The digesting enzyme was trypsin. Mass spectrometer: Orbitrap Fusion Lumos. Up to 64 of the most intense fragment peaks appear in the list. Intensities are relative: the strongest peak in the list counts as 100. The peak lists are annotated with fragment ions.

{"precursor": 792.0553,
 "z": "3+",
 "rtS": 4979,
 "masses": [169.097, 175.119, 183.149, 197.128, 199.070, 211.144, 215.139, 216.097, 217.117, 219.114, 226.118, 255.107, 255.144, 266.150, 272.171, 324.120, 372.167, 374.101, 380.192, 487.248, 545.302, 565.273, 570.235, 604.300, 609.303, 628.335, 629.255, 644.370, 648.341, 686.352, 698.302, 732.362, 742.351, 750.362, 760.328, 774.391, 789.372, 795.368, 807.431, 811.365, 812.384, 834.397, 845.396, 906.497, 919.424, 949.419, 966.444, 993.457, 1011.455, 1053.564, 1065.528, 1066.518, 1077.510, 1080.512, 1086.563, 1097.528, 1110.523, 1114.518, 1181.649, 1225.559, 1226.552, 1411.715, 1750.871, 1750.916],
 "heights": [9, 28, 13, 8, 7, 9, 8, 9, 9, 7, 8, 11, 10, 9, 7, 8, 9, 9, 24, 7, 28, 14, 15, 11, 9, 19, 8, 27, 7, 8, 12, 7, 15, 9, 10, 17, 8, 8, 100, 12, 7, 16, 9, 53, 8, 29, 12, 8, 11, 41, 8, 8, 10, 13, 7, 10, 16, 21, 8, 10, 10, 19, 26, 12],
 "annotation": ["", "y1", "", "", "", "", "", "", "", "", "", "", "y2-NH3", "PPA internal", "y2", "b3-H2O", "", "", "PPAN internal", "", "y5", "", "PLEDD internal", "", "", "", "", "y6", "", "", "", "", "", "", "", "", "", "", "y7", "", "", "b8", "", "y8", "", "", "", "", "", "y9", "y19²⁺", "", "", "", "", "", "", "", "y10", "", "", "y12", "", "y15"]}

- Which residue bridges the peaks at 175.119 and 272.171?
  That is a gap of 97.052, so it matches proline (P) (residue mass 97.053).

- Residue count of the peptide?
  It has 21 residues.

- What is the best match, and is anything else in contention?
  EDPPANPLEDDKFVYVTTAPR (0.99)

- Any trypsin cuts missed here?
  Yes; the enzyme missed 1, after K12.